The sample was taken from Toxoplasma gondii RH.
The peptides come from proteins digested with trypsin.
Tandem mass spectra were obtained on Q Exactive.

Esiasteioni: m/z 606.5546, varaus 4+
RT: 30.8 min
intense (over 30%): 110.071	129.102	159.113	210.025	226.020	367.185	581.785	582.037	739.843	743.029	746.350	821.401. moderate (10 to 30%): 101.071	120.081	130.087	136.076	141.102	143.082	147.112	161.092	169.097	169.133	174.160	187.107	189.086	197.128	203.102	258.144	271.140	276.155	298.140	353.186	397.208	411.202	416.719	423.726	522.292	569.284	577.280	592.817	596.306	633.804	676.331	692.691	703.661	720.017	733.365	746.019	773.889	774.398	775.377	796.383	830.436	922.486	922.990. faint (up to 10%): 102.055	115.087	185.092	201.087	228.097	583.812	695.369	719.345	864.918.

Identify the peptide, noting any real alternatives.
VPAEVAQHLPDEGMKPSDFVEK, secure, 99%

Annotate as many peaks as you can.
147.112 -> y1 +K, 276.155 -> y2 +E, 522.292 -> y4 +FV, 821.401 -> y7 +PSD, 411.202 -> y7²⁺, 569.284 -> y10²⁺ +GMK, 633.804 -> y11²⁺ +E, 739.843 -> y13²⁺ +PD, 796.383 -> y14²⁺ +L, 864.918 -> y15²⁺ +H, 676.331 -> y18³⁺ +VAQ, 719.345 -> y19³⁺ +E, 743.029 -> y20³⁺ +A, 775.377 -> y21³⁺ +P, 581.785 -> y21⁴⁺, 197.128 -> b2 +VP, 397.208 -> b4 +AE, 695.369 -> b7 +VAQ, 416.719 -> b8²⁺ +H, 129.102 -> y1-H2O, 130.087 -> y1-NH3, 258.144 -> y2-H2O, 169.133 -> a2, 298.140 -> int(PAE), 596.306 -> int(PAEVAQ), 101.071 -> Q immonium, 102.055 -> E immonium, 110.071 -> H immonium, 120.081 -> F immonium, 582.037 -> y21⁴⁺ isotope